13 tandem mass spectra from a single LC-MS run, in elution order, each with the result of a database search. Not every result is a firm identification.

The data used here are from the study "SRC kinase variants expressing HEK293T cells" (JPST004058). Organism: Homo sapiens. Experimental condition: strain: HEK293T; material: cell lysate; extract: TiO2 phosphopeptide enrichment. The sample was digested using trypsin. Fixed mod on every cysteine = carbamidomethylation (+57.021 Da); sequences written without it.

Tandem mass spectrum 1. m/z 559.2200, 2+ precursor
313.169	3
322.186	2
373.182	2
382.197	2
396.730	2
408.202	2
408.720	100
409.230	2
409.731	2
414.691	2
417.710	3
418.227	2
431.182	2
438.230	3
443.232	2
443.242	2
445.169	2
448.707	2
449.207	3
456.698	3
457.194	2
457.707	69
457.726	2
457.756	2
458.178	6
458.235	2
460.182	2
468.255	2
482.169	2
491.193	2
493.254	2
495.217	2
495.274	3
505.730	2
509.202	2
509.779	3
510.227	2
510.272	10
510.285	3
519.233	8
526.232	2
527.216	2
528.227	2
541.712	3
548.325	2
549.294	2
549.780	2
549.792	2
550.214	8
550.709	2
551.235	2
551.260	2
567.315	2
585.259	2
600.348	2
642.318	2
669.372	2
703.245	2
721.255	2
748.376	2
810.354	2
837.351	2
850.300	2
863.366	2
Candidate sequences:
1) [-17.0265]-QREESY[+79.9663]SR (more likely than not, 80%)
2) other (less likely, 20%)
Observed mass: 1116.425 Da
Assignments: 721.255 (y5); 850.300 (y6); 526.232 (b4); 703.245 (y5-18); 509.202 (b4-17); 510.227 (precursor-98^2); 550.214 (precursor-18^2); 550.709 (precursor-17^2)

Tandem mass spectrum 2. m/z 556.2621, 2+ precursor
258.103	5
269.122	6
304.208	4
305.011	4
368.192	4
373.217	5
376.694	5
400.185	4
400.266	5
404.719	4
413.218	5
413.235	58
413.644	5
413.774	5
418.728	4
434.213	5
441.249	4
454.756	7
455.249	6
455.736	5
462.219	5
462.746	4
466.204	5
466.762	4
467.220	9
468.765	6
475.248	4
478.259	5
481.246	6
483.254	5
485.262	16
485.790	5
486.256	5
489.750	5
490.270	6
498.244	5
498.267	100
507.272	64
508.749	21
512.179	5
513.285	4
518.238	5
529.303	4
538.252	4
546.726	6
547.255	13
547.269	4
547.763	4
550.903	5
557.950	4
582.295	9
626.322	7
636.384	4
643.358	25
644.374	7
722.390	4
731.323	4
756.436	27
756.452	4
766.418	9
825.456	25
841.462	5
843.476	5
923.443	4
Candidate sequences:
1) STS[+79.9663]LNERPK (almost certain, 98%)
Precursor mass error: +2.3 ppm; Bonds covered: 5 of 8; Protein match: Tuberin (TSC2, P49815); Observed mass: 1110.510 Da
Assignments: 400.266 (y3); 529.303 (y4); 643.358 (y5); 756.436 (y6); 923.443 (y7); 462.219 (y7^2); 626.322 (y5-17); 825.456 (y7-98); 413.235 (y7-98^2); 258.103 (b3-98); 434.213 (b8-98^2); 507.272 (precursor-98^2); 547.255 (precursor-18^2)

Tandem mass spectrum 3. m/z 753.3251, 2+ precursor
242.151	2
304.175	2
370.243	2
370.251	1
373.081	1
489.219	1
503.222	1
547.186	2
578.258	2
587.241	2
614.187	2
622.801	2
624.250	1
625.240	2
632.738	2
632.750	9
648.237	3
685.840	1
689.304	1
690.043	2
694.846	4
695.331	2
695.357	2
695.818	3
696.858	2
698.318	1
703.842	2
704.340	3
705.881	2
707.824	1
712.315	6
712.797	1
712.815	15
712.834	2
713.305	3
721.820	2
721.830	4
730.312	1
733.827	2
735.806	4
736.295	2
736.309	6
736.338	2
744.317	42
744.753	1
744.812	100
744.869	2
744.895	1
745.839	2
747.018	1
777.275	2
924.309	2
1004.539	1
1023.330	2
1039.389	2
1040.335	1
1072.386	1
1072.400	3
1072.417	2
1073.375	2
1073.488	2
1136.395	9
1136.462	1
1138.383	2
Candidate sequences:
1) QIKPDM[+15.9949]ETY[+79.9663]ER (almost certain, 99%)
Precursor mass error: +5.8 ppm; Bonds covered: 7 of 10; Protein match: Pre-mRNA-splicing factor SYF2 (SYF2, O95926); Observed mass: 1504.636 Da
Assignments: 547.186 (y3); 648.237 (y4); 777.275 (y5); 924.309 (y6); 1136.395 (y8); 632.750 (y9^2); 689.304 (y10^2); 242.151 (b2); 370.243 (b3); 1072.400 (y8-64); 704.340 (precursor-98^2); 744.317 (precursor-18^2); 744.812 (precursor-17^2); 373.081 (int(Y[+79.9663]E))

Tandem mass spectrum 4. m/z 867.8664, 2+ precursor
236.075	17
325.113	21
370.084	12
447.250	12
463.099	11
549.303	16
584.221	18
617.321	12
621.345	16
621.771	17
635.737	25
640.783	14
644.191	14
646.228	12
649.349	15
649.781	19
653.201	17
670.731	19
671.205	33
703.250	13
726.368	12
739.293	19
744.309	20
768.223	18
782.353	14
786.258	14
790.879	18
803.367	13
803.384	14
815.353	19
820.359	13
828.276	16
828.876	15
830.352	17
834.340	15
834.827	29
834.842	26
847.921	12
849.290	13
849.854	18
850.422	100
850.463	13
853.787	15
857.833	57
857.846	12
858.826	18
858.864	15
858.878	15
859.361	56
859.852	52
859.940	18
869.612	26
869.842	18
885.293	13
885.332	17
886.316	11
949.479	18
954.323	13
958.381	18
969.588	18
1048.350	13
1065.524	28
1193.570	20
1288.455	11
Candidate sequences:
1) GPSY[+79.9663]GEDVSNTTTAQK (more likely than not, 70%)
2) GPS[+79.9663]YGEDVSNTTTAQK (less likely, 20%)
Positional isomers that this scan does not fully resolve.
Protein match: Protein PML (PML, P29590); Observed mass: 1733.718 Da
Assignments (best match): 447.250 (y4); 649.349 (y6); 850.422 (y8); 949.479 (y9); 1193.570 (y11); 671.205 (b6); 885.293 (b8); 1288.455 (b12); 830.352 (y15-18^2); 653.201 (b6-18); 768.223 (b7-18); 954.323 (b9-18); 858.864 (precursor-18^2); 859.361 (precursor-17^2)

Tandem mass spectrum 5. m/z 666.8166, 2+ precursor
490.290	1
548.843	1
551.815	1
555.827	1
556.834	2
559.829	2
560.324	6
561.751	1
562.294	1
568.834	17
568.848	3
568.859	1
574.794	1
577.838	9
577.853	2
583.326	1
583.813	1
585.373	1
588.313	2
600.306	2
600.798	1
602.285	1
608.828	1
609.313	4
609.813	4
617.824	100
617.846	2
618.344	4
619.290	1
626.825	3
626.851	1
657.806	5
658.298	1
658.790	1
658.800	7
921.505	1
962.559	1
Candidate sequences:
1) S[+79.9663]RSRT[+79.9663]PLISR (less likely, 25%)
2) SRS[+79.9663]RT[+79.9663]PLISR (less likely, 15%)
3) S[+79.9663]RS[+79.9663]RTPLISR (less likely, 15%)
4) other (about even, 45%)
Positional isomers that this scan does not fully resolve.
Observed mass: 1331.619 Da
Assignments (best match): 585.373 (y5); 574.794 (y9-17^2); 617.824 (precursor-98^2); 657.806 (precursor-18^2); 658.298 (precursor-17^2)

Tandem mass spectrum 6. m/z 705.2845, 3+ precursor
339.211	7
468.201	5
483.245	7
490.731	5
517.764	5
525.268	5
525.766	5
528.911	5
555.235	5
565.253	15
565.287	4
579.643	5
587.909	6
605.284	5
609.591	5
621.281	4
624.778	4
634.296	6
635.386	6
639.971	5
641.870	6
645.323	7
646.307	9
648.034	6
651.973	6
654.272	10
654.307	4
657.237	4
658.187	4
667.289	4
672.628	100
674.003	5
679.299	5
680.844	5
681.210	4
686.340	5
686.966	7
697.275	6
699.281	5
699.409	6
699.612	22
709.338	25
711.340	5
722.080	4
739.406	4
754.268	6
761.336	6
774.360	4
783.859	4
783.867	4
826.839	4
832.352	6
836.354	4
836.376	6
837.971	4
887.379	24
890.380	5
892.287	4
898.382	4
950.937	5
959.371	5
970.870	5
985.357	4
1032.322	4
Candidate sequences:
1) [+42.0106]-MNYPGRGS[+79.9663]PRS[+79.9663]PEHNGR (highly likely, 90%)
Precursor mass error: -1.6 ppm; Bonds covered: 6 of 16; Protein match: Phospholipase DDHD1 (DDHD1, Q8NEL9); Observed mass: 2112.832 Da
Assignments: 483.245 (y4); 709.338 (y6); 565.253 (y9^2); 832.352 (y14^2); 555.235 (y14^3); 609.591 (y15^3); 761.336 (b6); 985.357 (b8); 887.379 (b8-98); 654.272 (b11-98^2); 672.628 (precursor-98^3); 699.281 (precursor-18^3); 699.612 (precursor-17^3)

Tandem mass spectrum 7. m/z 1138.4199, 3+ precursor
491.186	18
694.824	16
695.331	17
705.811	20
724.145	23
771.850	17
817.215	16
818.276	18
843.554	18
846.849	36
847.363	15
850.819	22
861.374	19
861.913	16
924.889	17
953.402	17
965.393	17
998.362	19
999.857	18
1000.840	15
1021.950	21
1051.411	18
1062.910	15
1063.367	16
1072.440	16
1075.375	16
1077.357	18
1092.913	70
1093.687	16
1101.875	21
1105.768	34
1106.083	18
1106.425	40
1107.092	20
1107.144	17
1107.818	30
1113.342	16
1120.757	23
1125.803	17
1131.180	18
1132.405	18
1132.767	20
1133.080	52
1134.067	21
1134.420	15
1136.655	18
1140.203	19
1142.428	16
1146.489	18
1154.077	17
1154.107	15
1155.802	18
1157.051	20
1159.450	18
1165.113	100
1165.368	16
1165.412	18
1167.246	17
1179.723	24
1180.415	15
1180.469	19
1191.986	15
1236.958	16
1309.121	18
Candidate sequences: no confident match
Observed mass: 3412.238 Da

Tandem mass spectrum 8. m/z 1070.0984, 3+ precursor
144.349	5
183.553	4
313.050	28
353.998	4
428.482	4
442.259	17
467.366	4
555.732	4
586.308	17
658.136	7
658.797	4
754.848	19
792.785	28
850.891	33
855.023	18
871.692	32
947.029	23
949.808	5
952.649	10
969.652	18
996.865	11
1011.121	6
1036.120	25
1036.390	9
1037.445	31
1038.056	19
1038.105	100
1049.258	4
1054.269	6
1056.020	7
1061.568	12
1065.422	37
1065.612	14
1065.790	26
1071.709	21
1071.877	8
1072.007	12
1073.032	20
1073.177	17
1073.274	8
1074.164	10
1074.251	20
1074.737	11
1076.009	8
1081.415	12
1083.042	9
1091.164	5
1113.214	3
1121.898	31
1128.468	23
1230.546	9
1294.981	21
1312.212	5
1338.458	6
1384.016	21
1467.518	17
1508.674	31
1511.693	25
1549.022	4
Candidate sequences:
1) KVVDY[+79.9663]SQFQESDDADEDY[+79.9663]GRDSGPPTK (about even, 45%)
2) KVVDYS[+79.9663]QFQESDDADEDY[+79.9663]GRDSGPPTK (less likely, 5%)
3) other (about even, 50%)
Positional isomers that this scan does not fully resolve.
Observed mass: 3207.273 Da
Assignments (best match): 586.308 (y6); 1081.415 (y19^2); 442.259 (b4); 1384.016 (b23^2); 1037.445 (precursor-98^3)

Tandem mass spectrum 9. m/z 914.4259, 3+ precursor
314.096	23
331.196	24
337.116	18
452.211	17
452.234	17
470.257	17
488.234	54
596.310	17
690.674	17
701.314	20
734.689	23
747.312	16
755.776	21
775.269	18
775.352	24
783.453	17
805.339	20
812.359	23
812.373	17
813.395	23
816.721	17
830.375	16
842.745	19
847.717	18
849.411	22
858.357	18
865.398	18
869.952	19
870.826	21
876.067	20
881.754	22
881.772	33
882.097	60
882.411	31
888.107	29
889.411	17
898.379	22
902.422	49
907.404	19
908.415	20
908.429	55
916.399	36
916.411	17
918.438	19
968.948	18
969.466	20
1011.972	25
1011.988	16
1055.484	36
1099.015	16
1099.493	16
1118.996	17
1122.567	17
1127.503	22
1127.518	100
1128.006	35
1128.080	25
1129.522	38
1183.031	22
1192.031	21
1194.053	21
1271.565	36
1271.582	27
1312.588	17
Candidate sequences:
1) VTGTEGSSSTLVDYTSTSSTGGS[+79.9663]PVRK (about even, 50%)
2) VTGTEGSSSTLVDY[+79.9663]TSTSSTGGSPVRK (less likely, 25%)
3) VTGTEGSSSTLVDYTSTSST[+79.9663]GGSPVRK (less likely, 5%)
4) other (less likely, 20%)
Positional isomers that this scan does not fully resolve.
Protein match: E3 ubiquitin-protein ligase RBBP6 (RBBP6, Q7Z6E9); Observed mass: 2740.256 Da
Assignments (best match): 1055.484 (y10); 1011.972 (y19^2); 1099.015 (y21^2); 1127.518 (y22^2); 1192.031 (y23^2); 847.717 (y25^3); 488.234 (b5); 907.404 (b10); 783.453 (y8-98); 1118.996 (y22-17^2); 1183.031 (y23-18^2); 1312.588 (y26-18^2); 701.314 (b8-18); 881.754 (precursor-98^3); 908.415 (precursor-18^3)

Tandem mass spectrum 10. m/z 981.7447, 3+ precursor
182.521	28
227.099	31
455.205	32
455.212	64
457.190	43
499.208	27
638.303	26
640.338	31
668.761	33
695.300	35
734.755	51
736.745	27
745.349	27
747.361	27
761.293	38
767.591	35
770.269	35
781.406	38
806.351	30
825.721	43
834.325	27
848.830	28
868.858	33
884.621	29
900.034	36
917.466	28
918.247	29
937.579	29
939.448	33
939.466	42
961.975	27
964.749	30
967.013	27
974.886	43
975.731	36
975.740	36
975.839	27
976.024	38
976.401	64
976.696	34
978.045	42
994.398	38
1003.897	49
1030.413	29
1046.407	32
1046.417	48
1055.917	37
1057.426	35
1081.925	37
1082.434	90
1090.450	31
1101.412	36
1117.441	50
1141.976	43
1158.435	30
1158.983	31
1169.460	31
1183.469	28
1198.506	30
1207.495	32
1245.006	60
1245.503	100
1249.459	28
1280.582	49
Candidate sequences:
1) EVPEPGTAASGPGEGEGSEY[+79.9663]GASGEDALSR (about even, 55%)
2) other (about even, 45%)
Observed mass: 2942.212 Da
Assignments: 747.361 (y7); 1046.407 (y21^2); 1081.925 (y22^2); 1117.441 (y23^2); 1245.006 (y26^2); 455.212 (b4); 975.740 (precursor-18^3); 1082.434 (y22^2 isotope); 1245.503 (y26^2 isotope)

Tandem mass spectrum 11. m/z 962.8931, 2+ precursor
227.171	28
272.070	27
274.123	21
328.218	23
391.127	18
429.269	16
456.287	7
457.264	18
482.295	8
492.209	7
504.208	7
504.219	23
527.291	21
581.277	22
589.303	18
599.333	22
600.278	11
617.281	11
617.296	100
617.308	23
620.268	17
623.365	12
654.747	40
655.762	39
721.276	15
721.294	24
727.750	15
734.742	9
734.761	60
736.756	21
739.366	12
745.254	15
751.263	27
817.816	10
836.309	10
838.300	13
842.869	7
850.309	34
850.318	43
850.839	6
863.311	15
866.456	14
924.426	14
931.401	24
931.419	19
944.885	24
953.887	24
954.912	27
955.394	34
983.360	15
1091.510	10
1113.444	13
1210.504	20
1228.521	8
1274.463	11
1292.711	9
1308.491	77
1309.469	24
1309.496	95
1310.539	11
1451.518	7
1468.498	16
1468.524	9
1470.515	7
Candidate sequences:
1) LLTECPPMM[+15.9949]DTEY[+79.9663]TK (about even, 55%)
2) LLTECPPMM[+15.9949]DTEYT[+79.9663]K (less likely, 30%)
3) other (less likely, 15%)
Positional isomers that this scan does not fully resolve.
Protein match: Exportin-2 (CSE1L, P55060); Observed mass: 1923.772 Da
Assignments (best match): 721.276 (y5); 836.309 (y6); 983.360 (y7); 1308.491 (y10); 654.747 (y10^2); 1468.524 (y11); 734.761 (y11^2); 328.218 (b3); 457.264 (b4); 617.296 (b5); 1451.518 (y11-17); 924.426 (b8-18); 429.269 (a4); 589.303 (a5); 953.887 (precursor-18^2); 391.127 (int(TEC)); 504.208 (int(LTEC)); 1309.496 (y10 isotope)

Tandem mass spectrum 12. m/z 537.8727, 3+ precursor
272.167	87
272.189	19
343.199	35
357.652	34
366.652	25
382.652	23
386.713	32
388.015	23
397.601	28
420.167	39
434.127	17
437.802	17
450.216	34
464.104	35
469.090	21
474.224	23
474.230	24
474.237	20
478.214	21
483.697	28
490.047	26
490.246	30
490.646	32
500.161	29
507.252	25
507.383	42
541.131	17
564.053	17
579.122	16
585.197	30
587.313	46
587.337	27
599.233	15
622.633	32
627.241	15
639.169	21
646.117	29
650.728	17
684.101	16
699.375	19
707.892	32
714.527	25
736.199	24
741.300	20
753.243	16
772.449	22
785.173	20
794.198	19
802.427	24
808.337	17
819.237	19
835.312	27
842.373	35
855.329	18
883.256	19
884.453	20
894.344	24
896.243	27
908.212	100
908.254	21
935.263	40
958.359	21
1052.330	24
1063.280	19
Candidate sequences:
1) KDS[+79.9663]SSQT[+79.9663]MPVEDK (less likely, 30%)
2) KDSS[+79.9663]SQT[+79.9663]MPVEDK (less likely, 25%)
3) KDSSS[+79.9663]QT[+79.9663]MPVEDK (less likely, 25%)
4) other (less likely, 20%)
Positional isomers that this scan does not fully resolve.
Observed mass: 1610.596 Da
Assignments (best match): 490.246 (y4); 587.313 (y5); 585.197 (b5)

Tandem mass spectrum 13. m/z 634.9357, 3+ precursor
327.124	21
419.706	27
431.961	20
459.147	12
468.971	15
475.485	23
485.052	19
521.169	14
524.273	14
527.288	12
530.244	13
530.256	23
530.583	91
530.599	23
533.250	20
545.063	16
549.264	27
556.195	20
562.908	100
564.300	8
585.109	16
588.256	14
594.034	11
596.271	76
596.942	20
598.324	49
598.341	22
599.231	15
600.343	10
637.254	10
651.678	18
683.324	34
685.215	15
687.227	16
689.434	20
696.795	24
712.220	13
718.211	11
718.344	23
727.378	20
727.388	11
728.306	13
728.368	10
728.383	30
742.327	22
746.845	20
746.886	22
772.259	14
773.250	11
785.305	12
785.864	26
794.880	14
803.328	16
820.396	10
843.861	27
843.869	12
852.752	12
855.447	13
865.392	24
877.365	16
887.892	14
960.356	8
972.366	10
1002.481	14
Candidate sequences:
1) ESPGS[+79.9663]SEFFQEAVSHGK (more likely than not, 65%)
2) ES[+79.9663]PGSSEFFQEAVSHGK (less likely, 20%)
3) ESPGSS[+79.9663]EFFQEAVSHGK (less likely, 5%)
Positional isomers that this scan does not fully resolve.
Protein match: Mesoderm induction early response protein 1 (MIER1, Q8N108); Observed mass: 1901.785 Da
Assignments (best match): 527.288 (y5); 598.324 (y6); 727.378 (y7); 855.447 (y8); 1002.481 (y9); 683.324 (y12^2); 843.861 (y15^2); 562.908 (y15^3); 419.706 (y8-17^2); 794.880 (y15-98^2); 803.328 (b8-98)